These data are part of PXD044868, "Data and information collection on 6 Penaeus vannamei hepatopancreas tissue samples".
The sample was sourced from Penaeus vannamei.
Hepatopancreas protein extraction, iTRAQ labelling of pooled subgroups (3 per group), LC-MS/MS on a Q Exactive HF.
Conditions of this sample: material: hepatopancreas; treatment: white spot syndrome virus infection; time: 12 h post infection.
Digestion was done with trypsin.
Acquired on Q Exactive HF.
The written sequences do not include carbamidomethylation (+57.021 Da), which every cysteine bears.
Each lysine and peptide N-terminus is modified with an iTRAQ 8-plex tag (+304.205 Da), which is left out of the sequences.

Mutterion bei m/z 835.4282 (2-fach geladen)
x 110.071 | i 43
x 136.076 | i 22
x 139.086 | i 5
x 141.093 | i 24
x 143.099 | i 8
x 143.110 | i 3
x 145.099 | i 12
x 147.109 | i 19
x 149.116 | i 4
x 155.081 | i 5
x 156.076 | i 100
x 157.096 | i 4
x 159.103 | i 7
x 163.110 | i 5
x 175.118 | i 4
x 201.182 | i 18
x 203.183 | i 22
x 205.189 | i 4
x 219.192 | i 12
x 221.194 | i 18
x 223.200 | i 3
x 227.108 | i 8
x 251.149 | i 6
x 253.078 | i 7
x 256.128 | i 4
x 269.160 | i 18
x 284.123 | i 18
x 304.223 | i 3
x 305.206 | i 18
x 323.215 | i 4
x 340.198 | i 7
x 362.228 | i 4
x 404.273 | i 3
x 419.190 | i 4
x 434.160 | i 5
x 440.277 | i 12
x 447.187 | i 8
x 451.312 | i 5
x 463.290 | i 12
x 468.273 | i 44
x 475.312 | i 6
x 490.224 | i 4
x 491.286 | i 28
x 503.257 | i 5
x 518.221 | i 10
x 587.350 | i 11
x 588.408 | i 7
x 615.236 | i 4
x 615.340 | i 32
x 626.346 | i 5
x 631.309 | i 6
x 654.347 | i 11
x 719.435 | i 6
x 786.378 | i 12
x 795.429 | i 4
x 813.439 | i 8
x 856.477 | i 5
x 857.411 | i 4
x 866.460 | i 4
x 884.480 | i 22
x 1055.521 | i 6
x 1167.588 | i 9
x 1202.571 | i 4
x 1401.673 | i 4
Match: YFPTAPGEYALH
Est. probability: 0.99
Mods: only the fixed ones
Molecular formula: C73[13C]7H112N17[15N]O21
Monoisotopic mass: 1668.8455 Da
Precursor error: -2.2 ppm
Bond coverage: 8 of 11
Measured neutral mass: 1668.842 Da
Order not shown by the fragments: P3-T4, P6-E8
Matched peaks:
x 110.071 | i 43 | assignment imm. H
x 136.076 | i 22 | assignment imm. Y
x 139.086 | i 5 | assignment ?
x 141.093 | i 24 | assignment ?
x 143.099 | i 8 | assignment ?
x 143.110 | i 3 | assignment ?
x 145.099 | i 12 | assignment ?
x 147.109 | i 19 | assignment ?
x 149.116 | i 4 | assignment ?
x 155.081 | i 5 | assignment int PG
x 156.076 | i 100 | assignment y1
x 157.096 | i 4 | assignment ?
x 159.103 | i 7 | assignment ?
x 163.110 | i 5 | assignment ?
x 175.118 | i 4 | assignment ?
x 201.182 | i 18 | assignment ?
x 203.183 | i 22 | assignment ?
x 205.189 | i 4 | assignment ?
x 219.192 | i 12 | assignment ?
x 221.194 | i 18 | assignment ?
x 223.200 | i 3 | assignment ?
x 227.108 | i 8 | assignment ?
x 251.149 | i 6 | assignment y2-H2O
x 253.078 | i 7 | assignment ?
x 256.128 | i 4 | assignment ?
x 269.160 | i 18 | assignment y2
x 284.123 | i 18 | assignment int PGE
x 304.223 | i 3 | assignment ?
x 305.206 | i 18 | assignment ?
x 323.215 | i 4 | assignment ?
x 340.198 | i 7 | assignment y3
x 362.228 | i 4 | assignment ?
x 404.273 | i 3 | assignment ?
x 419.190 | i 4 | assignment ?
x 434.160 | i 5 | assignment ?
x 440.277 | i 12 | assignment a1
x 447.187 | i 8 | assignment int PGEY
x 451.312 | i 5 | assignment ?
x 463.290 | i 12 | assignment ?
x 468.273 | i 44 | assignment b1
x 475.312 | i 6 | assignment ?
x 490.224 | i 4 | assignment ?
x 491.286 | i 28 | assignment ?
x 503.257 | i 5 | assignment y4
x 518.221 | i 10 | assignment int PGEYA
x 587.350 | i 11 | assignment a2
x 588.408 | i 7 | assignment ?
x 615.236 | i 4 | assignment ?
x 615.340 | i 32 | assignment b2
x 626.346 | i 5 | assignment ?
x 631.309 | i 6 | assignment int PGEYAL
x 654.347 | i 11 | assignment ?
x 719.435 | i 6 | assignment ?
x 786.378 | i 12 | assignment y7
x 795.429 | i 4 | assignment b4-H2O
x 813.439 | i 8 | assignment b4
x 856.477 | i 5 | assignment a5
x 857.411 | i 4 | assignment y8
x 866.460 | i 4 | assignment b5-H2O
x 884.480 | i 22 | assignment b5
x 1055.521 | i 6 | assignment y10
x 1167.588 | i 9 | assignment b8
x 1202.571 | i 4 | assignment y11
x 1401.673 | i 4 | assignment b10